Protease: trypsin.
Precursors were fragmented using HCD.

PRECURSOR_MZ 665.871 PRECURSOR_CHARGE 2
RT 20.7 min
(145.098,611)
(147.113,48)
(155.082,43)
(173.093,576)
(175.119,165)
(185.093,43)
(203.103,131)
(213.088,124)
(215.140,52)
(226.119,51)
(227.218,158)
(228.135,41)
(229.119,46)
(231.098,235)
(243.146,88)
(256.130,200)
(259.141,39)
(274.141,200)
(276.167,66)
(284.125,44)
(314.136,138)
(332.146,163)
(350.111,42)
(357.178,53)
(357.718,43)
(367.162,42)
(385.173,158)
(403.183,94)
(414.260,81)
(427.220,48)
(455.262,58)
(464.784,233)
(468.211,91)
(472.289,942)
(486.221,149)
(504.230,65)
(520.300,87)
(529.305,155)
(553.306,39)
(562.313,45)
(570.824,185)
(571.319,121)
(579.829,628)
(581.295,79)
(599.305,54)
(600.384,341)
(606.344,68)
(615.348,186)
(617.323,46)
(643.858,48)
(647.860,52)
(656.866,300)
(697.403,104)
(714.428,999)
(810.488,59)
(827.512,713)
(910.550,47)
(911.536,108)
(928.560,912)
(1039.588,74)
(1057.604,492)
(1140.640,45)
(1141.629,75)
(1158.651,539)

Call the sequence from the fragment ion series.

Given a precursor m/z of 665.871 and a charge of 2+, the neutral mass equals 1329.727 Da.

y series, C-terminal end first, starting from the mass of water plus a proton (19.018):
y1 175.119: +156.101 = R
y2 276.167: +101.048 = T
y4 472.289: +196.122 = possibly P + V (order not shown)
y5 600.384: +128.095 = K
y6 714.428: +114.044 = N
y7 827.512: +113.084 = L/I
y8 928.560: +101.048 = T
y9 1057.604: +129.044 = E
y10 1158.651: +101.047 = T
From the last y ion to the intact peptide (MH+): 172.08 = possibly A + T (order not shown)

b ladder as read from the N-terminus, with a proton (1.007) as the base:
b2 173.093: +172.086 = possibly A + T (order not shown)
b3 274.141: +101.048 = T
b4 403.183: +129.042 = E
b5 504.230: +101.047 = T

So far the sequence reads [gap 172.086]TETLNK[gap 196.122]TR, with masses in place of the unread parts. Read L as L or I.

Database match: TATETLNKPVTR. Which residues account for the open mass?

- TA: calculated 172.085, observed 172.086
- PV: calculated 196.121, observed 196.122
The peptide's calculated mass is 1329.725 Da.

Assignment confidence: high, 99%
Annotation:
ion	m/z
a2	145.098
b2-H2O	155.082
b2	173.093
y1	175.119
int(TE-CO)	203.103
int(TE-H2O)	213.088
int(TL)	215.140
int(LN)	228.135
int(TE)	231.098
int(NK)	243.146
b3-H2O	256.130
y2-NH3	259.141
b3	274.141
y2	276.167
int(TET-H2O)	314.136
int(TET)	332.146
y6^2	357.718
b4-H2O	385.173
b4	403.183
y7^2	414.260
y4-NH3	455.262
y8^2	464.784
y4	472.289
b5-H2O	486.221
b5	504.230
y9-H2O^2	520.300
y9^2	529.305
y10-H2O^2	570.824
y10-NH3^2	571.319
y10^2	579.829
b6-H2O	599.305
y5	600.384
y11-H2O^2	606.344
y11^2	615.348
precursor-H2O^2	656.866
y6-NH3	697.403
y6	714.428
y7-NH3	810.488
y7	827.512
y8-H2O	910.550
y8-NH3	911.536
y8	928.560
y9-H2O	1039.588
y9	1057.604
y10-H2O	1140.640
y10-NH3	1141.629
y10	1158.651